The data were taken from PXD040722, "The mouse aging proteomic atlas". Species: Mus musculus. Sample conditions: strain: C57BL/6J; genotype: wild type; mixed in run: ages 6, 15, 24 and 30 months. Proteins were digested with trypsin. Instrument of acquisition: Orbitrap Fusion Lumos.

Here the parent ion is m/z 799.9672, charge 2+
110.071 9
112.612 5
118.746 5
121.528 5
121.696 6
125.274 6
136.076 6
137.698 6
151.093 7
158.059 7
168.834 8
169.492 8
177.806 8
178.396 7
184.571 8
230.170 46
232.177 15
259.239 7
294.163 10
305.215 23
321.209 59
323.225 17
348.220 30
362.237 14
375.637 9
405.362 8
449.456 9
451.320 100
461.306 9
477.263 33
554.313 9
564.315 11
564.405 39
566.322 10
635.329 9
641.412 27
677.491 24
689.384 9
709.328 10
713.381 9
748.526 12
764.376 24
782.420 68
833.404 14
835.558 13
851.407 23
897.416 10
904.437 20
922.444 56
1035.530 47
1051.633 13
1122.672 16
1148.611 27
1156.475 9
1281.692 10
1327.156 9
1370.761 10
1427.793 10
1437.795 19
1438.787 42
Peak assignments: 451.320 y1 | 922.444 b7 | 1035.530 b8 | 564.405 y2 | 477.263 b2 | 1148.611 b9 | 677.491 y3 | 764.376 b5 | 851.407 b6 | 305.215 whole tag | 904.437 b7-H2O | 1122.672 y8 | 833.404 b6-H2O | 362.237 b1 | 835.558 y5 | 1051.633 y7 | 748.526 y4 | 635.329 b4
Top candidate: [+304.2071]-GDASESALLK[+304.2071]
Conf.: high, 99%
Mods: a TMTpro tag on the N-terminus and a TMTpro tag on K10
Calculated mass: 1597.9172 Da
Error: +1.6 ppm
Explained intensity: 46%
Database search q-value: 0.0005
Measured neutral mass: 1597.920 Da
Cleavage: one end was not made by the enzyme